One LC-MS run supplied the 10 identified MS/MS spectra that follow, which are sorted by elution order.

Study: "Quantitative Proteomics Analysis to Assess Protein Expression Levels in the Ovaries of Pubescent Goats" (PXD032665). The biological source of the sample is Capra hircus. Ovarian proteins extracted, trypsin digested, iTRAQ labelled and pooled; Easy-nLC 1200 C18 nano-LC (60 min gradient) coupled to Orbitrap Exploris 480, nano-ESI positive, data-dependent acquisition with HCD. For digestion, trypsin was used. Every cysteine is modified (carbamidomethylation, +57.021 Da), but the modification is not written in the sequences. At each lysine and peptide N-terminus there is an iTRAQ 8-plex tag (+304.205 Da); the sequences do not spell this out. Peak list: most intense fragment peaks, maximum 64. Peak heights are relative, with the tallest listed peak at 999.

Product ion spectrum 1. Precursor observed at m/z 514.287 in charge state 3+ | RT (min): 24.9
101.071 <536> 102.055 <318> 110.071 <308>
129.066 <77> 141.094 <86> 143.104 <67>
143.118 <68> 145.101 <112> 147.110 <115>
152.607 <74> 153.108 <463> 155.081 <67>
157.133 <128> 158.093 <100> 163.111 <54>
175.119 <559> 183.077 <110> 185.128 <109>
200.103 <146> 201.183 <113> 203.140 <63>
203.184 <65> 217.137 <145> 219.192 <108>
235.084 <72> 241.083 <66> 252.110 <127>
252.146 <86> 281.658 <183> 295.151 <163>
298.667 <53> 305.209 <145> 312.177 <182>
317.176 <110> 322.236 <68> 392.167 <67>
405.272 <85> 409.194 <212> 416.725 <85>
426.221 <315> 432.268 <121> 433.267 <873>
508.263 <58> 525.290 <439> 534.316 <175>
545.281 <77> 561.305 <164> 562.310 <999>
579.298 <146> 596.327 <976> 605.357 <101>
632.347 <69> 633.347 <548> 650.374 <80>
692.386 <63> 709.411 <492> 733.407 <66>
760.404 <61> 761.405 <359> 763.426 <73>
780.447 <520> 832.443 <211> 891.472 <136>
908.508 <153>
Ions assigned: y1 = 175.119, y2 = 312.177, y3 = 426.221, y4 = 525.290, y5 = 596.327, y5²⁺ = 298.667, y6 = 709.411, y7 = 780.447, y8 = 908.508, b1 = 433.267, b2 = 562.310, b3 = 633.347, b4 = 761.405, b5 = 832.443, y1-NH3 = 158.093, y2-NH3 = 295.151, y3-NH3 = 409.194, y4-NH3 = 508.263, y5-NH3 = 579.298, y6-NH3 = 692.386, y7-NH3 = 763.426, y8-NH3 = 891.472, b2-NH3 = 545.281, a1 = 405.272, a2 = 534.316, a3 = 605.357, int(AL-CO) = 157.133, int(AL) = 185.128, int(AQ) = 200.103, int(NH) = 252.110, immonium Q = 101.071, immonium E = 102.055, immonium H = 110.071
Candidate peptides: {"QEAQALAVNHR": "99%"}
Modified residues: only the fixed ones
Cleavages seen: 10 of 10

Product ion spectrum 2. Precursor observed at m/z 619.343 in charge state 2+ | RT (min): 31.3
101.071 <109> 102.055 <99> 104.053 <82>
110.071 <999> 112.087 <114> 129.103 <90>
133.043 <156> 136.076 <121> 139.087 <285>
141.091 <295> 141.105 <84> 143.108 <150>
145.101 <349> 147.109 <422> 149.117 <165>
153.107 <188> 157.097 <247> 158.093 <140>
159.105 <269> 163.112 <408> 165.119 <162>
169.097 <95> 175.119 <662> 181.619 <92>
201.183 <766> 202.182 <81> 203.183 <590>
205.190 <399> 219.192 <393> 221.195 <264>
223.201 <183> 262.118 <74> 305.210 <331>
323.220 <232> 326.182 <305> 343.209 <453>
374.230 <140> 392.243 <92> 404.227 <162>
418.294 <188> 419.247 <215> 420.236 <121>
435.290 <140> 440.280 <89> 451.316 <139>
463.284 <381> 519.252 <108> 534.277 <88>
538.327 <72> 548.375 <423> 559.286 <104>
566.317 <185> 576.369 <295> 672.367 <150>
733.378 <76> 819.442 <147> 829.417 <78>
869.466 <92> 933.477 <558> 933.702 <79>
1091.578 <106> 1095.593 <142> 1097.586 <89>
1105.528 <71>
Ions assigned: y1 = 175.119, y3 = 343.209, y5 = 559.286, y6 = 672.367, y7 = 819.442, b2 = 566.317, y1-NH3 = 158.093, y3-NH3 = 326.182, a2 = 538.327, immonium E = 102.055, immonium R-NH3 = 112.087
Candidate peptides: {"NFISEPAR": "98%"}
Modified residues: only the fixed ones
Cleavages seen: 5 of 7
Taxon: Capra hircus

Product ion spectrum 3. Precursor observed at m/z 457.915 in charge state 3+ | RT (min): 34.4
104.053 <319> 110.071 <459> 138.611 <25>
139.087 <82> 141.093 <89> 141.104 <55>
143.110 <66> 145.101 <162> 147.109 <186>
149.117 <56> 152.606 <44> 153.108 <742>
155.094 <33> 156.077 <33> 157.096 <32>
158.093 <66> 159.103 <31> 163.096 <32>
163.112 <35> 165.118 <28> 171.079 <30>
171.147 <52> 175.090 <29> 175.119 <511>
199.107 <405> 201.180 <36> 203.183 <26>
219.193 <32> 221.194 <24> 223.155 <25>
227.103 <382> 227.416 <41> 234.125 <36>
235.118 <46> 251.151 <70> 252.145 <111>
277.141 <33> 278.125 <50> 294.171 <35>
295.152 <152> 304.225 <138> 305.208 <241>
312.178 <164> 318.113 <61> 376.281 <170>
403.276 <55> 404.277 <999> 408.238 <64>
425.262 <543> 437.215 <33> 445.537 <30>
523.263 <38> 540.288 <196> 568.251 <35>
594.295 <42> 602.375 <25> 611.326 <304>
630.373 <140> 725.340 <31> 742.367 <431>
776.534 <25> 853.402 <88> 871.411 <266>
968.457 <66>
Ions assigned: y1 = 175.119, y2 = 312.178, y3 = 425.262, y4 = 540.288, y5 = 611.326, y6 = 742.367, y7 = 871.411, y8 = 968.457, b1 = 404.277, b3 = 630.373, y1-NH3 = 158.093, y2-NH3 = 295.152, y3-NH3 = 408.238, y4-NH3 = 523.263, y5-NH3 = 594.295, y6-NH3 = 725.340, y7-H2O = 853.402, int(PE-CO) = 199.107, int(LH-CO) = 223.155, int(PE) = 227.103, int(LH) = 251.151, int(MAD) = 318.113, int(ADLH) = 437.215, immonium M = 104.053, immonium H = 110.071
Candidate peptides: {"VPEMADLHR": "99%"}
Modified residues: only the fixed ones
Cleavages seen: 8 of 8

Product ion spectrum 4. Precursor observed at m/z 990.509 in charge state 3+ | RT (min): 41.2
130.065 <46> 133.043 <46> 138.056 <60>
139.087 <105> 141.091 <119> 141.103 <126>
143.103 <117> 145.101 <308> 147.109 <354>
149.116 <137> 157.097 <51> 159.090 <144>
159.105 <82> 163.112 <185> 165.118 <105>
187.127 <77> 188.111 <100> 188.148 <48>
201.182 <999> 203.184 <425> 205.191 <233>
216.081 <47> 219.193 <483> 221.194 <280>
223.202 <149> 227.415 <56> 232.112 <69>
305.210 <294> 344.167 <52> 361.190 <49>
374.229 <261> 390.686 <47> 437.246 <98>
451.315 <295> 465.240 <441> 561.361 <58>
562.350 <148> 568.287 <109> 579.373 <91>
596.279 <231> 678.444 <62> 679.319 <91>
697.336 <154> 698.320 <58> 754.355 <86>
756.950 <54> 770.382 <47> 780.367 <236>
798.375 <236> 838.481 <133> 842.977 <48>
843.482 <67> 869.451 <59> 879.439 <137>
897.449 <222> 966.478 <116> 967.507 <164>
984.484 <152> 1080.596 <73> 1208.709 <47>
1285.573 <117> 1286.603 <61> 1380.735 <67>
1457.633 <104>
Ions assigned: y1 = 451.315, y2 = 579.373, y3 = 678.444, y4 = 838.481, y5 = 967.507, y6 = 1080.596, y7²⁺ = 756.950, y9²⁺ = 842.977, b1 = 465.240, b2 = 596.279, b3 = 697.336, b4 = 798.375, b5 = 897.449, b6 = 984.484, b8 = 1285.573, b10 = 1457.633, y2-H2O = 561.361, y2-NH3 = 562.350, b3-H2O = 679.319, b4-H2O = 780.367, b5-H2O = 879.439, b6-H2O = 966.478, a1 = 437.246, a2 = 568.287, a4 = 770.382, a5 = 869.451, immonium C(cam) = 133.043, immonium W = 159.090, cleaved tag = 305.210, y9²⁺ iso1 = 843.482
Candidate peptides: {"CMTTVSWDGDKLECVQK": "99%"}
Modified residues: only the fixed ones
Cleavages seen: 14 of 16

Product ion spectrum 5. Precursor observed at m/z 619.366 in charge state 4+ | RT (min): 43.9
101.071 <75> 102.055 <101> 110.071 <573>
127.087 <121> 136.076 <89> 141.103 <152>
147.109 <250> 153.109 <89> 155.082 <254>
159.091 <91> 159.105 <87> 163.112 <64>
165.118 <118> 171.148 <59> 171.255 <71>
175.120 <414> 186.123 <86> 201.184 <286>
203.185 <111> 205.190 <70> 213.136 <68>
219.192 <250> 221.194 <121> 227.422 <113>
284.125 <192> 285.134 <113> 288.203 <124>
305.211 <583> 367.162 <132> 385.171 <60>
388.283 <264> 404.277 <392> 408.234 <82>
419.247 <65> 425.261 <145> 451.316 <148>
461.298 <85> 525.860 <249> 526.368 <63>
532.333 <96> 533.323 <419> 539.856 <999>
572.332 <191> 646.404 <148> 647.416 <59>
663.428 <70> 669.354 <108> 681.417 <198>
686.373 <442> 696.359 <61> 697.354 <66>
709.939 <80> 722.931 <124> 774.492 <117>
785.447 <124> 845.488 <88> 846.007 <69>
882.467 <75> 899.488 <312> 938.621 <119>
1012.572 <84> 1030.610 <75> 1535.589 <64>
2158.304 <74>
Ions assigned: y1 = 175.120, y2 = 288.203, y3 = 425.261, y3²⁺ = 213.136, y4 = 572.332, y5 = 686.373, y6 = 785.447, y7 = 899.488, y8 = 1012.572, b1 = 404.277, b2 = 533.323, b3 = 646.404, b4²⁺ = 539.856, b7²⁺ = 681.417, b10²⁺ = 845.488, y3-NH3 = 408.234, y5-NH3 = 669.354, y7-NH3 = 882.467, b8-H2O²⁺ = 722.931, int(PG-CO) = 127.087, int(PG) = 155.082, int(PGE) = 284.125, int(FH) = 285.134, int(PGET) = 385.171, immonium E = 102.055, immonium H = 110.071, cleaved tag = 305.211
Candidate peptides: {"VELKPGETLNVNFHLR": "99%"}
Modified residues: only the fixed ones
Cleavages seen: 13 of 15

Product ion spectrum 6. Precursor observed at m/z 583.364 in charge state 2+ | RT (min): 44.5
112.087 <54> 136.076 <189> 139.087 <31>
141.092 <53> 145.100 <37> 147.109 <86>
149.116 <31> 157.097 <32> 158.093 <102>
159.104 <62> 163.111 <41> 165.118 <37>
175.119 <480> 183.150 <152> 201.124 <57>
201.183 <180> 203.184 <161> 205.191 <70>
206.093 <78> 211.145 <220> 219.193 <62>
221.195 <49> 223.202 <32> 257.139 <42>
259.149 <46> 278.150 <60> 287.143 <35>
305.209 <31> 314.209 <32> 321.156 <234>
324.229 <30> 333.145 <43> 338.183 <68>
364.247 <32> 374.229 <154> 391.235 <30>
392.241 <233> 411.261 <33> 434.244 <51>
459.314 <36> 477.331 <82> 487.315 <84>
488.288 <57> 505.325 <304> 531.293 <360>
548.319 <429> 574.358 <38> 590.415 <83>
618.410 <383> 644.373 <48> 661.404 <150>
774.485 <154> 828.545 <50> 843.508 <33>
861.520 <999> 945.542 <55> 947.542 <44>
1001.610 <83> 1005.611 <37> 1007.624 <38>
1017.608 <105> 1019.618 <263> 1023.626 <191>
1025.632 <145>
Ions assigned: y1 = 175.119, y2 = 338.183, y4 = 548.319, y5 = 661.404, y6 = 774.485, b1 = 392.241, b2 = 505.325, b3 = 618.410, b5 = 828.545, y1-NH3 = 158.093, y2-NH3 = 321.156, y3-NH3 = 434.244, y4-NH3 = 531.293, y5-NH3 = 644.373, b2-H2O = 487.315, a1 = 364.247, a2 = 477.331, a3 = 590.415, parent-H2O²⁺ = 574.358, int(LP-CO) = 183.150, int(LP) = 211.145, int(LLP) = 324.229, immonium R-NH3 = 112.087, immonium Y = 136.076
Candidate peptides: {"SLLPLYR": "95%"}
Modified residues: only the fixed ones
Cleavages seen: 5 of 6
Taxon: Capra hircus

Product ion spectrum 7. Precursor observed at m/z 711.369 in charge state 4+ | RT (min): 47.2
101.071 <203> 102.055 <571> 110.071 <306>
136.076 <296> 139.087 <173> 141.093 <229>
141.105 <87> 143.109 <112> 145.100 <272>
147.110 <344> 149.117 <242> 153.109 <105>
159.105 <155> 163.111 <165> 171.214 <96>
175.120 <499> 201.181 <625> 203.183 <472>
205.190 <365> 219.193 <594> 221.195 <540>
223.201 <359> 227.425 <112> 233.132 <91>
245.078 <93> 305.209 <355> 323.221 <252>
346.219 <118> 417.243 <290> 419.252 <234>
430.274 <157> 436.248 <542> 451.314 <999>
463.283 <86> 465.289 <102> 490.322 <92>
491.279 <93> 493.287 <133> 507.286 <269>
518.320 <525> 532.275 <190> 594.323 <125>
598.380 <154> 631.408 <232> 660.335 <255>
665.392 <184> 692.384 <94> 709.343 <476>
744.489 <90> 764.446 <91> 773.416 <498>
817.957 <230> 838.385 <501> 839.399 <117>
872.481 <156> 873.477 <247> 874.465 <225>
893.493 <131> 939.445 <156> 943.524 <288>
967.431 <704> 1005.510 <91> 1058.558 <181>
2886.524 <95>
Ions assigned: y1 = 175.120, y3 = 417.243, y4 = 532.275, y5 = 660.335, y6 = 773.416, y7 = 872.481, y8 = 943.524, y9 = 1058.558, y12²⁺ = 817.957, b1 = 436.248, b2 = 507.286, b3 = 594.323, b4 = 709.343, b5 = 838.385, b6 = 967.431, y13-NH3²⁺ = 873.477, a6 = 939.445, int(GSKD) = 692.384, immonium Q = 101.071, immonium E = 102.055
Candidate peptides: {"MASDEEIQGSKDAVIQDLER": "99%"}
Modified residues: only the fixed ones
Cleavages seen: 15 of 19
Further peaks fit a co-eluting peptide: GVGIISEGNETVEDIAAR, charge 3, m/z 712.05; its peaks: y4 = 430.274, b3 = 518.320, b4 = 631.408, b5 = 744.489, y8 = 874.465

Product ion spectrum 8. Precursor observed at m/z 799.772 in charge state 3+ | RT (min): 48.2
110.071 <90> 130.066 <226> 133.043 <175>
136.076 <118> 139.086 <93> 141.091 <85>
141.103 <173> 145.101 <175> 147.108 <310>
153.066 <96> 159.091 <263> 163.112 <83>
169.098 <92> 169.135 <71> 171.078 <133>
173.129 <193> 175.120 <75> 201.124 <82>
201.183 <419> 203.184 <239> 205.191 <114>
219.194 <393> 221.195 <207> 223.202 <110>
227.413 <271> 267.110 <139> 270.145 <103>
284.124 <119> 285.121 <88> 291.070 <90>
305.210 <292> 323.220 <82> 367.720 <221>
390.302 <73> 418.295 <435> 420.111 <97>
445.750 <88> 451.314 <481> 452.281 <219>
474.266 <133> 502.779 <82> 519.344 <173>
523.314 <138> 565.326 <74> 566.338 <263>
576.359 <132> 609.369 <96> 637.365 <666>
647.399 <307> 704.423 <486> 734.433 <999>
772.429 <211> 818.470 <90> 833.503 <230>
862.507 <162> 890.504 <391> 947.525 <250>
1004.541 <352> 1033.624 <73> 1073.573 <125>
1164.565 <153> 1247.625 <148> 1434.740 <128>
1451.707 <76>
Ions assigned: y1 = 451.314, y2 = 566.338, y4 = 734.433, y4²⁺ = 367.720, y5 = 833.503, y7 = 1033.624, b1 = 418.295, b2 = 519.344, b3 = 576.359, b4 = 647.399, b5 = 704.423, b6 = 890.504, b7 = 947.525, b8 = 1004.541, b9 = 1164.565, b12 = 1451.707, b10-H2O = 1247.625, a1 = 390.302, a6 = 862.507, int(PA-CO) = 141.103, int(PA) = 169.098, int(TV-CO) = 173.129, int(TV) = 201.124, int(PAD) = 284.124, immonium C(cam) = 133.043, immonium W = 159.091, cleaved tag = 305.210
Candidate peptides: {"LTGAGWGGCTVSIVPADK": "99%"}
Modified residues: only the fixed ones
Cleavages seen: 15 of 17

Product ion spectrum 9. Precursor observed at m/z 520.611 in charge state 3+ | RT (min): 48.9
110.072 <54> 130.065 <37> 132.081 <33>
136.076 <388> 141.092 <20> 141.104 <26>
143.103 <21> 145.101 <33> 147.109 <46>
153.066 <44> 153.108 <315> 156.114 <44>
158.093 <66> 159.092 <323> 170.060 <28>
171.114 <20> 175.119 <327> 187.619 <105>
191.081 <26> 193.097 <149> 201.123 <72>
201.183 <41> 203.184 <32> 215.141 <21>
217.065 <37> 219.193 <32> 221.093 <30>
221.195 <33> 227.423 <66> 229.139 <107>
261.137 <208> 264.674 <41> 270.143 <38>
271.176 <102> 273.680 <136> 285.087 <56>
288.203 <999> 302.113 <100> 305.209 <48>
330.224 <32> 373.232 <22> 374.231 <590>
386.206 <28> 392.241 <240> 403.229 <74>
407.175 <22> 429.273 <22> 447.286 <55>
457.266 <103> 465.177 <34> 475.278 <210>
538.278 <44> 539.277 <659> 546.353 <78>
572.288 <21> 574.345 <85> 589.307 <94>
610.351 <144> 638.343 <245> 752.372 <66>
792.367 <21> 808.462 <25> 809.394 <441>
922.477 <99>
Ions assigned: y1 = 175.119, y2 = 288.203, y3 = 403.229, y4 = 589.307, y5 = 752.372, y6 = 809.394, y7 = 922.477, b1 = 392.241, b2 = 539.277, b3 = 638.343, b5 = 808.462, y1-NH3 = 158.093, y2-NH3 = 271.176, y3-NH3 = 386.206, y4-NH3 = 572.288, y6-NH3 = 792.367, b2-CH4SO = 475.278, b3-CH4SO = 574.345, a3 = 610.351, int(LG) = 171.114, int(GY-CO) = 193.097, int(GY) = 221.093, int(WD) = 302.113, int(YWD) = 465.177, immonium Y = 136.076, immonium W = 159.092, cleaved tag = 305.209
Candidate peptides: {"SM[+15.9949]VLGYWDIR": "99%"}
Modified residues: oxidation on M2
Cleavages seen: 9 of 9
Taxon: Capra hircus

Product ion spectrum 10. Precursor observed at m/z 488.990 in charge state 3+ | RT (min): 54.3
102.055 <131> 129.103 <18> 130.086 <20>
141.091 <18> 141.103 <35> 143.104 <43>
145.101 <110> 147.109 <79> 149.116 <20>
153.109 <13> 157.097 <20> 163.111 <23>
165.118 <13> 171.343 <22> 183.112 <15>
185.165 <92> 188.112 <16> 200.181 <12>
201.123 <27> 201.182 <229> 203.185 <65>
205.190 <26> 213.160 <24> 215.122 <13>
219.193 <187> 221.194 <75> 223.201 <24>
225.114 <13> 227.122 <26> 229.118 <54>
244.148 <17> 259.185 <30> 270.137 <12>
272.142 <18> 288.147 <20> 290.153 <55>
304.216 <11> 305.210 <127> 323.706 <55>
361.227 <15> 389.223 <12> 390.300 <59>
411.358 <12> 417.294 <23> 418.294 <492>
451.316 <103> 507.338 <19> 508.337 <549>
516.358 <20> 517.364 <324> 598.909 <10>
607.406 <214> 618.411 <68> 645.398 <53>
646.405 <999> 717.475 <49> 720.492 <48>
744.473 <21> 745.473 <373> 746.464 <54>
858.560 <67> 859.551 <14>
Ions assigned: y1 = 451.316, y2 = 508.337, y3 = 607.406, y4 = 720.492, b1 = 418.294, b2 = 517.364, b3 = 646.405, b4 = 745.473, b5 = 858.560, a1 = 390.300, a3 = 618.411, a4 = 717.475, int(VG-CO) = 129.103, int(VG) = 157.097, int(VL-CO) = 185.165, int(VE-CO) = 201.123, int(VL) = 213.160, int(VE) = 229.118, immonium E = 102.055, cleaved tag = 305.210
Candidate peptides: {"IVEVLVGK": "99%"}
Modified residues: only the fixed ones
Cleavages seen: 7 of 7